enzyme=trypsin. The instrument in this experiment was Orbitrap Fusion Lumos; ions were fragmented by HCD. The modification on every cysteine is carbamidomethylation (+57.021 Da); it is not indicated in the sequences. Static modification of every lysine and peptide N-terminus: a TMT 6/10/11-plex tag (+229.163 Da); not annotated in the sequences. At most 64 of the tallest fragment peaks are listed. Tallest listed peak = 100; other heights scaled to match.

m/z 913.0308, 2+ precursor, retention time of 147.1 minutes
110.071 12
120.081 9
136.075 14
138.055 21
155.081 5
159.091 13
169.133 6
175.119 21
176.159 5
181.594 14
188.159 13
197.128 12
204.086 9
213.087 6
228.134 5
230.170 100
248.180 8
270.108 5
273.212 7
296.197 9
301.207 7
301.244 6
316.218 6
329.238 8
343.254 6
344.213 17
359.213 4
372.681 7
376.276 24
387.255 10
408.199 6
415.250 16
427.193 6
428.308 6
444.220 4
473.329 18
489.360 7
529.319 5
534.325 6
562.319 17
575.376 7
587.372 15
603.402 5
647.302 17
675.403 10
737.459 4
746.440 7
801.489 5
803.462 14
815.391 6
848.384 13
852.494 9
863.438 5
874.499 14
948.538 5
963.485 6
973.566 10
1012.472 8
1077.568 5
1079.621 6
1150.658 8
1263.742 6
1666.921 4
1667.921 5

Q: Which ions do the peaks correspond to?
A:
230.170  tag ion
175.119  y1+
562.319  b3+
344.213  b1+
415.250  b2+
874.499  b7+
803.462  b6+
387.255  a2+
973.566  b8+
675.403  b4+
296.197  internal VPV
852.494  y8+
120.081  immonium F
1150.658  y12+
746.440  b5+
427.193  y4-NH3+
534.325  a3+
316.218  a1+
1079.621  y11+
1263.742  y13+
228.134  internal GAV
270.108  internal GPD
444.220  y4+

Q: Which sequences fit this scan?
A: NAFLAGAVPVVLGPDR [secure, 99%]

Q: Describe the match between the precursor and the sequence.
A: Theory gives m/z 913.0303; the error is then +0.5 ppm.

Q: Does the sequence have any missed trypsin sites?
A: None.